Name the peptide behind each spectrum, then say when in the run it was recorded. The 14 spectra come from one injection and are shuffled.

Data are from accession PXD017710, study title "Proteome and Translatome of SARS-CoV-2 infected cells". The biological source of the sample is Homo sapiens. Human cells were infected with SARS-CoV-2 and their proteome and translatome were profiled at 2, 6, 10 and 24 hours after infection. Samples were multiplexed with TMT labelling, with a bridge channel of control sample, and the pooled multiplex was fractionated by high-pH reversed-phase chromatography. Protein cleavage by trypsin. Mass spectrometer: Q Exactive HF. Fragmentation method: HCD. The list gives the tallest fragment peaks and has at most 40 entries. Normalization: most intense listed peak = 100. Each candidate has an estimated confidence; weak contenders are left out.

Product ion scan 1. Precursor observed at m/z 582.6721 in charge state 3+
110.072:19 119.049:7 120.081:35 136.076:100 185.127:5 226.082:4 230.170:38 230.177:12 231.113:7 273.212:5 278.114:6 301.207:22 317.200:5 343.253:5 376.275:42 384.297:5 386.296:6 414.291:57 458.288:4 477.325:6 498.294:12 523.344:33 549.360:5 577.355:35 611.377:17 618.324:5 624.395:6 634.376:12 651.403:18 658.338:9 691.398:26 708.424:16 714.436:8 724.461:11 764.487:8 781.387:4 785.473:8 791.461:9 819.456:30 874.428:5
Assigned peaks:
y1 376.28
y2 523.34
y3 651.40
y4 764.49
b1 301.21
b2 414.29
b3 577.36
b4 691.40
b5 819.46
y3-NH3 634.38
a1 273.21
a2 386.30
a3 549.36
a5 791.46
int YN 278.11
imm F 120.08
imm Y 136.08
cleaved tag 230.17
Suggested sequence: [+229.1629]-ALYNQYLQFK[+229.1629] - 99%
Retention time: 99.1 min

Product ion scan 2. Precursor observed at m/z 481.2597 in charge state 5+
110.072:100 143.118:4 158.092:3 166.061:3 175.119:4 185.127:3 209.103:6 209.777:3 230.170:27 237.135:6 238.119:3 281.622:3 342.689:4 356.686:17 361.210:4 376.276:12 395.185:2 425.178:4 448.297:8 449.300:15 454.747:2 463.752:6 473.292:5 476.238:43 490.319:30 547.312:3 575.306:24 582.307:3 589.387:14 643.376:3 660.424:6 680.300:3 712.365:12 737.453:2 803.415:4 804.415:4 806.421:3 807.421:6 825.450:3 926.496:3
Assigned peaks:
y1 376.28
y2 490.32
y3 589.39
y4 660.42
b1 361.21
b2 476.24
b3 575.31
b4 712.37
b4++ 356.69
b5 825.45
b6 926.50
b6++ 463.75
y2-NH3 473.29
b6-H2O++ 454.75
b9-H2O++ 582.31
a3 547.31
int HA 209.10
int VH 237.14
int HASE 425.18
imm H 110.07
cleaved tag 230.17
Suggested sequence: [+229.1629]-MDVHITPGTHASEHAVNK[+229.1629] - 99%
Retention time: 34.2 min

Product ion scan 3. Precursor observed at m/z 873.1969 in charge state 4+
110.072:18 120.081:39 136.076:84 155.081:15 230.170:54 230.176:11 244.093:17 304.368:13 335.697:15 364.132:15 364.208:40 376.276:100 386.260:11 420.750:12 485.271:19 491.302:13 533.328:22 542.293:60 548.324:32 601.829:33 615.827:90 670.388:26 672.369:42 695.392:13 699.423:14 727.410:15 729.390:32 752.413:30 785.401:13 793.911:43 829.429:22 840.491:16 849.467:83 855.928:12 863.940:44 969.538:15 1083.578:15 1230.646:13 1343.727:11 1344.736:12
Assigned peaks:
y1 376.28
y2 491.30
y3 548.32
y4 695.39
y5 752.41
y6 849.47
b2 386.26
b3 533.33
b4 670.39
b4++ 335.70
b5 727.41
b5++ 364.21
b6 840.49
b6++ 420.75
b7 969.54
b7++ 485.27
b8 1083.58
b8++ 542.29
b9 1230.65
b9++ 615.83
b10 1343.73
b10++ 672.37
b11++ 729.39
b12++ 793.91
b13++ 829.43
b12-NH3++ 785.40
b14-H2O++ 863.94
int PG 155.08
int EN 244.09
imm H 110.07
imm F 120.08
imm Y 136.08
cleaved tag 230.17
b10 M+1 1344.74
Suggested sequence: [+229.1629]-GVFHGIENFINEASYMSILGMTPGFGDK[+229.1629] - 99%
Retention time: 127.5 min

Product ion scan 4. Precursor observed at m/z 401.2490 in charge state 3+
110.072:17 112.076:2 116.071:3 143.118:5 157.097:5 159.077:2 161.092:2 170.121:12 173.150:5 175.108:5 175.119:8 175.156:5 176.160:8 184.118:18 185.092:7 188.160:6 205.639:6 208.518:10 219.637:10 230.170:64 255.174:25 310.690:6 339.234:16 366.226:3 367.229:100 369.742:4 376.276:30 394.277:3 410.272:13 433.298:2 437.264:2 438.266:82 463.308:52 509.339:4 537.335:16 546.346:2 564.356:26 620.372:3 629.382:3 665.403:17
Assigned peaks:
y1 376.28
y2 463.31
y3 564.36
y4 665.40
b1 367.23
b1++ 184.12
b2 438.27
b2++ 219.64
b3 537.34
y3-H2O 546.35
b4-H2O 620.37
b4-H2O++ 310.69
a1 339.23
a2 410.27
a3 509.34
imm H 110.07
cleaved tag 230.17
Suggested sequence: [+229.1629]-HAVTTSK[+229.1629] - 99%
Retention time: 11.1 min

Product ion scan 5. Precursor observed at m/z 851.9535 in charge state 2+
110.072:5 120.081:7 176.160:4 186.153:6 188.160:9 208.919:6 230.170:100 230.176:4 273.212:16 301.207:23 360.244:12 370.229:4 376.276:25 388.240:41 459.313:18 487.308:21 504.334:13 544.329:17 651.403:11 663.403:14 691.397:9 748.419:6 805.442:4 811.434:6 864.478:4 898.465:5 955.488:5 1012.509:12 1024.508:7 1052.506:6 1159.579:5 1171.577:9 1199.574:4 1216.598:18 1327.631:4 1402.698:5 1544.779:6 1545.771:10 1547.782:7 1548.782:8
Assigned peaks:
y1 376.28
y2 504.33
y3 651.40
y4 811.43
y5 898.47
y6 955.49
y7 1012.51
y8 1159.58
y9 1216.60
y11 1402.70
b1 301.21
b2 388.24
b3 487.31
b4 544.33
b5 691.40
b6 748.42
b7 805.44
b9 1052.51
b10 1199.57
b11 1327.63
b2-H2O 370.23
a1 273.21
a2 360.24
a3 459.31
a5 663.40
a9 1024.51
a10 1171.58
imm F 120.08
cleaved tag 230.17
Suggested sequence: [+229.1629]-ASVGFGGSC[+57.0215]FQK[+229.1629] - 99%
Retention time: 66.2 min

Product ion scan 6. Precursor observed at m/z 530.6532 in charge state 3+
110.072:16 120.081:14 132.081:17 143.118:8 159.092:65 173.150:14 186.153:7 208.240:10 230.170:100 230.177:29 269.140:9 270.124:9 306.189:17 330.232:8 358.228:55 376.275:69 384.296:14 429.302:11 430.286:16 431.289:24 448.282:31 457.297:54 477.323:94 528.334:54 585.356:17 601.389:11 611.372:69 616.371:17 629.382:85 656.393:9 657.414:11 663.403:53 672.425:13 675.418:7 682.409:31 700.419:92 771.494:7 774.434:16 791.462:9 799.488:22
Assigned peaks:
y1 376.28
y2 477.32
y3 663.40
y4 791.46
b1 358.23
b2 457.30
b3 528.33
b4 629.38
b5 700.42
b6 799.49
y4-NH3 774.43
b4-H2O 611.37
b5-H2O 682.41
a1 330.23
a2 429.30
a4 601.39
a5 672.43
a6 771.49
imm W 159.09
cleaved tag 230.17
Suggested sequence: [+229.1629]-QVATAVQWTK[+229.1629] - 99%
Retention time: 67.1 min

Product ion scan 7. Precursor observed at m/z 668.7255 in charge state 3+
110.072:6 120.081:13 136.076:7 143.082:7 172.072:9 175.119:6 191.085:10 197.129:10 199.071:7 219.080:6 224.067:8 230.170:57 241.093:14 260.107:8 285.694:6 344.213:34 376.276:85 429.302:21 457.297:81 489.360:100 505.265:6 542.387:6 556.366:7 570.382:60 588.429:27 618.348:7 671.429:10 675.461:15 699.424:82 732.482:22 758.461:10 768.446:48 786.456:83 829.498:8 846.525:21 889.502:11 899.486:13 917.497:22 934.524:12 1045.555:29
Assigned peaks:
y1 376.28
y2 489.36
y3 588.43
y4 675.46
y5 732.48
y6 846.53
b1 344.21
b2 457.30
b3 570.38
b4 699.42
b5 786.46
b6 917.50
b7 1045.56
y6-NH3 829.50
b5-H2O 768.45
b6-H2O 899.49
a2 429.30
a3 542.39
a4 671.43
a5 758.46
a6 889.50
int NG 172.07
int SM-CO 191.09
int SM 219.08
int MQ 260.11
cleaved tag 230.17
Suggested sequence: [+229.1629]-NLIESMQINGSVLK[+229.1629] - 99%
Retention time: 111.2 min

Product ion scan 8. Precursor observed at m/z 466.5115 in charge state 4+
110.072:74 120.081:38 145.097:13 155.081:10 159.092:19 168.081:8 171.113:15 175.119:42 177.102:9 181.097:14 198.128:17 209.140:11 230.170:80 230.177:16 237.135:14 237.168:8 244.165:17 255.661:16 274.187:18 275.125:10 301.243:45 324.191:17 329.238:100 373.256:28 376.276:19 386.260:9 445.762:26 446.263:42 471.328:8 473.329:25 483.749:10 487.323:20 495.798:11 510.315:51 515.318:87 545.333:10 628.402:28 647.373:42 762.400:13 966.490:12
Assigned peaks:
y1 175.12
y2 274.19
y3 373.26
y4 510.32
y4++ 255.66
y5 647.37
y5++ 324.19
y6 762.40
y8 966.49
y8++ 483.75
b1 329.24
b2 515.32
b3 628.40
a1 301.24
a2 487.32
int HV-CO 209.14
int HV 237.14
int HH 275.13
imm H 110.07
imm F 120.08
imm W 159.09
cleaved tag 230.17
Suggested sequence: [+229.1629]-VWLPTAGFDHHVVR - 99%
Retention time: 77.2 min

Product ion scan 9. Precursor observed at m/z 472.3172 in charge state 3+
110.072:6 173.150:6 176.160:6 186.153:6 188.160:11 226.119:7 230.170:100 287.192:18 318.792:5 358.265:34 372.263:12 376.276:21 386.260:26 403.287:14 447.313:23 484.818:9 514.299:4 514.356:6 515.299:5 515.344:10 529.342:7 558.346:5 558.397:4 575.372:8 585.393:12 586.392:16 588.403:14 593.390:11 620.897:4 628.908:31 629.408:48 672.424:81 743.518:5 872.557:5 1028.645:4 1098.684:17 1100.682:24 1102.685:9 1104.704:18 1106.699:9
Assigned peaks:
y1 376.28
y2 447.31
y3 575.37
y4 672.42
y5++ 515.34
b1 287.19
b2 386.26
b3 743.52
b3++ 372.26
b5++ 484.82
y3-NH3 558.35
a2 358.27
cleaved tag 230.17
Suggested sequence: [+229.1629]-GVK[+229.1629]PQAK[+229.1629] - 99%
Retention time: 20.6 min

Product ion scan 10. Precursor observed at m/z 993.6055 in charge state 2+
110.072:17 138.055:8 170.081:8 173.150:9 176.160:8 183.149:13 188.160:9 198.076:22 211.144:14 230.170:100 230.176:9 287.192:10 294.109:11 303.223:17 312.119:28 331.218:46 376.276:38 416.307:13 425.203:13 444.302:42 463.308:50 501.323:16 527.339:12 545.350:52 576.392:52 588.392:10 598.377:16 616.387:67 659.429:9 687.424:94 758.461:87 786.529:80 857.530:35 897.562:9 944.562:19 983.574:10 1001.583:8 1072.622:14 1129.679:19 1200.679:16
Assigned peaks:
y1 376.28
y2 463.31
y3 576.39
y5 786.53
y9 1129.68
b1 331.22
b2 444.30
b3 545.35
b4 616.39
b5 687.42
b6 758.46
b7 857.53
b8 944.56
b9 1001.58
b10 1072.62
b11 1200.68
y6-NH3 897.56
b3-H2O 527.34
b4-H2O 598.38
b9-H2O 983.57
a1 303.22
a2 416.31
a4 588.39
a5 659.43
int PI-CO 183.15
int PI 211.14
cleaved tag 230.17
Suggested sequence: [+229.1629]-TLTAAAVSGAQPILSK[+229.1629] - 99%
Retention time: 92.0 min

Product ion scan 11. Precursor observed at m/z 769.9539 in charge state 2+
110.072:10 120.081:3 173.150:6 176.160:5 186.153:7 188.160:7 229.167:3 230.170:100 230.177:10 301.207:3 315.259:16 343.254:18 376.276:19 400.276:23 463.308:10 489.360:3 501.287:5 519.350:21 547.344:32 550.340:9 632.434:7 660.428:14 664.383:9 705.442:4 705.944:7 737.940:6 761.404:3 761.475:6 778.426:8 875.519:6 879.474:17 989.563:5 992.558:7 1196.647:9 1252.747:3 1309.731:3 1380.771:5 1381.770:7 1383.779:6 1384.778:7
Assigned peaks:
y1 376.28
y2 463.31
y3 550.34
y4 664.38
y5 778.43
y6 879.47
y7 992.56
y9 1196.65
b1 343.25
b2 400.28
b3 547.34
b4 660.43
b5 761.48
b6 875.52
b7 989.56
y5-NH3 761.40
a1 315.26
a3 519.35
a4 632.43
imm F 120.08
cleaved tag 230.17
Suggested sequence: [+229.1629]-LGFITNNSSK[+229.1629] - 99%
Retention time: 74.4 min

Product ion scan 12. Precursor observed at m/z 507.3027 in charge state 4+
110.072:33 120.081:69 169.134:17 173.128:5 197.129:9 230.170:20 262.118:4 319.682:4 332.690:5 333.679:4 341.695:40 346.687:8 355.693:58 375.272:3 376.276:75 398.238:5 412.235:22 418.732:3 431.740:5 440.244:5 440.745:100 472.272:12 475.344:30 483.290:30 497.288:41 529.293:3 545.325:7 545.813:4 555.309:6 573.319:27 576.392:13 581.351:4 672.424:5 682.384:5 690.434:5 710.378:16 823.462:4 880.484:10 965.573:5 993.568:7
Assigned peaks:
y1 376.28
y2 475.34
y3 576.39
y4 690.43
b3 472.27
b4 573.32
b5 710.38
b5++ 355.69
b6 823.46
b6++ 412.24
b7 880.48
b7++ 440.75
b8 993.57
b8++ 497.29
b9++ 545.81
y4-H2O 672.42
b4-H2O 555.31
b5-H2O++ 346.69
b7-H2O++ 431.74
a4 545.33
a5 682.38
a8 965.57
int PV-CO 169.13
int PV 197.13
int FN 262.12
imm H 110.07
imm F 120.08
cleaved tag 230.17
Suggested sequence: [+229.1629]-GGQTHLGLPVFNTVK[+229.1629] - 99%
Retention time: 85.6 min

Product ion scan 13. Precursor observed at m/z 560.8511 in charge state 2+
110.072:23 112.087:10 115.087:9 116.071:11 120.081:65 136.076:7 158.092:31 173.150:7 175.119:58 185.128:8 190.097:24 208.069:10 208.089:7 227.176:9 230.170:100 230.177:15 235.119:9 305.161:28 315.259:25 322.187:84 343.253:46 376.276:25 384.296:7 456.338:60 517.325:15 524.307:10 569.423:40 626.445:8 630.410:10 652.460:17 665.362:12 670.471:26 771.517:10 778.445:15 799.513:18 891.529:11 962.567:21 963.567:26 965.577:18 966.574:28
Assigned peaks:
y1 175.12
y2 322.19
y5 665.36
y6 778.45
b1 343.25
b2 456.34
b3 569.42
b4 670.47
b5 799.51
y1-NH3 158.09
y2-NH3 305.16
b4-H2O 652.46
a1 315.26
a5 771.52
int LL 227.18
imm R-NH3 112.09
imm F 120.08
cleaved tag 230.17
Suggested sequence: [+229.1629]-LLLTEFR - 99%
Retention time: 95.8 min

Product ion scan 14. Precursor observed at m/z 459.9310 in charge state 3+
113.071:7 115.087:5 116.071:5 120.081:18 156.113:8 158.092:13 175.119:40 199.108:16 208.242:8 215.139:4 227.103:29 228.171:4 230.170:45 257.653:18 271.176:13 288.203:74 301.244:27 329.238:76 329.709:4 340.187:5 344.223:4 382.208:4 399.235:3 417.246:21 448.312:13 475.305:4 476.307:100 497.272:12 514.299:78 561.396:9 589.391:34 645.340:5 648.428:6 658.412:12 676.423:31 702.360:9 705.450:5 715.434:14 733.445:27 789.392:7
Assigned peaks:
y1 175.12
y2 288.20
y3 417.25
y4 514.30
y4++ 257.65
y5 645.34
y6 702.36
y7 789.39
b1 329.24
b2 476.31
b3 589.39
b4 676.42
b5 733.45
y1-NH3 158.09
y2-NH3 271.18
y3-H2O 399.24
y4-NH3 497.27
b4-H2O 658.41
b5-H2O 715.43
a1 301.24
a2 448.31
a3 561.40
a4 648.43
a5 705.45
int PE-CO 199.11
int PE 227.10
int PEL 340.19
imm F 120.08
cleaved tag 230.17
Suggested sequence: [+229.1629]-VFLSGMPELR - 99%
Retention time: 105.1 min